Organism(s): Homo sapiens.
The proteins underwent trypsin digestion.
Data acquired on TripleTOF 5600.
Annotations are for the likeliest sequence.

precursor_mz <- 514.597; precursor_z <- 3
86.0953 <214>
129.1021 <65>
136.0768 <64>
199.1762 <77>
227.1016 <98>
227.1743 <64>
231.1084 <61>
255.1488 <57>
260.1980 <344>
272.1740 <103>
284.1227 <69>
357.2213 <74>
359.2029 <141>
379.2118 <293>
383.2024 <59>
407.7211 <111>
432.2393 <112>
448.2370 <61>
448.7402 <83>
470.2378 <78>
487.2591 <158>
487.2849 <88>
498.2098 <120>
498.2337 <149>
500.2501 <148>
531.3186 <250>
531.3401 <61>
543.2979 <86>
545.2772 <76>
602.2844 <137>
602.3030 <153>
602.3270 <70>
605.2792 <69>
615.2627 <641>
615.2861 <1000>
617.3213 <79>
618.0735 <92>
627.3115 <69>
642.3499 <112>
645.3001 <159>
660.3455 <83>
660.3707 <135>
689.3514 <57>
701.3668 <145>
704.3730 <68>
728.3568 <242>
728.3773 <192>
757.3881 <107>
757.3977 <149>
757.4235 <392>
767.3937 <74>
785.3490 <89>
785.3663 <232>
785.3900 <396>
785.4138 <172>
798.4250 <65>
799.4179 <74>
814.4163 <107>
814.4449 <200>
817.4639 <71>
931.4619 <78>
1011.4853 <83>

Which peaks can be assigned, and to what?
{"y2": 260.20, "y4": 432.24, "y5": 531.32, "y6": 660.35, "y7": 757.40, "y7^2": 379.21, "y8": 814.42, "y8^2": 407.72, "b4": 500.25, "b5": 615.26, "b6": 728.36, "b7": 785.39, "b9": 1011.49, "y1-H2O": 129.10, "y6-H2O": 642.35, "a3": 357.22, "a7": 757.39, "int GPE": 284.12, "L/I immonium": 86.10}

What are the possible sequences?
REVDDLGPEVGDIK [99%]

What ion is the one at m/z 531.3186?
The ion y5 gives the peak at m/z 531.3186; it corresponds to the last 5 residues (VGDIK), charge 1+.

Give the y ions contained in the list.
y2, y4, y5, y6, y7 and y8.

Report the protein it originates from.
ATP-dependent RNA helicase DHX15 (DHX15, O43143), residues 371 to 384.

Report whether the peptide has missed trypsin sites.
1, C-terminal to R1.